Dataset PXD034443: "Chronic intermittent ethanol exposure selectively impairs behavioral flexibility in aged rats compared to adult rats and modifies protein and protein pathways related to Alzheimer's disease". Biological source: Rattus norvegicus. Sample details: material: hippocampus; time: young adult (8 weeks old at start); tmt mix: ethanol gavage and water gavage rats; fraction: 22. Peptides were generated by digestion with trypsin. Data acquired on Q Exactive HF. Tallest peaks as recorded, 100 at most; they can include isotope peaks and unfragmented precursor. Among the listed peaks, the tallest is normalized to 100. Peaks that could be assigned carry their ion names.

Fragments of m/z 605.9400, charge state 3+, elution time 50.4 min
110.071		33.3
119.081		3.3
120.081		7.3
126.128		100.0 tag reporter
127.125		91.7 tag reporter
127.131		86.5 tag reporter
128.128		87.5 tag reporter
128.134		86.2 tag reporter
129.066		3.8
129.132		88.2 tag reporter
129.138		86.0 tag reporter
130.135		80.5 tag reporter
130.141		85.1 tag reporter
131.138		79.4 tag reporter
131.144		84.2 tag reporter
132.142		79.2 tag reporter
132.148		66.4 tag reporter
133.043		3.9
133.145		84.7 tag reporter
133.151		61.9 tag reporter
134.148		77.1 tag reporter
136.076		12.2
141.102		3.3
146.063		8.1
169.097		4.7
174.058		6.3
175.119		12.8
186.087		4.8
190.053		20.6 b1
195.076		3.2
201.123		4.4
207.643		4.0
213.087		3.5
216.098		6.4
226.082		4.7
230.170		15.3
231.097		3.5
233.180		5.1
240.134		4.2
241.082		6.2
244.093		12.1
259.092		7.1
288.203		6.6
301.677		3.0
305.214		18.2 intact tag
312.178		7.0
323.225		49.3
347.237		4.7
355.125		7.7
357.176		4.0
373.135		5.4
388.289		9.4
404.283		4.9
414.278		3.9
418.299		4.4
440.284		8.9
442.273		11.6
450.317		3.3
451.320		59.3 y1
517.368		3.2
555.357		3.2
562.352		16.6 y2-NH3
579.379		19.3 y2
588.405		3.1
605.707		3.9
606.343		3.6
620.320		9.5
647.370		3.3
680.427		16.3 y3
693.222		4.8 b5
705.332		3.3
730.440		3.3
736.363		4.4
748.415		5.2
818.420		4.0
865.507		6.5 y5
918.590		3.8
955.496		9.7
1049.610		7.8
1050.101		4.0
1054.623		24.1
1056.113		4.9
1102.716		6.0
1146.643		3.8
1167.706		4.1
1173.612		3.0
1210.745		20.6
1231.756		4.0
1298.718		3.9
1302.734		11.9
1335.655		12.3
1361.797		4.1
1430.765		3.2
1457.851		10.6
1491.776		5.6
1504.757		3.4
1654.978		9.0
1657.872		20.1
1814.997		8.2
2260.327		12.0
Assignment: (+42.01)-M(+15.99)EENMEEGQTQK(+304.21)
Chance of being right: 70%
Other contenders: (+42.01)-MEENM(+15.99)EEGQTQK(+304.21) (30%)
Localization is not certain.
Protein: Neuronal membrane glycoprotein M6-a (Gpm6a, Q812E9)
Organism: Rattus norvegicus
Observed mass: 1814.798 Da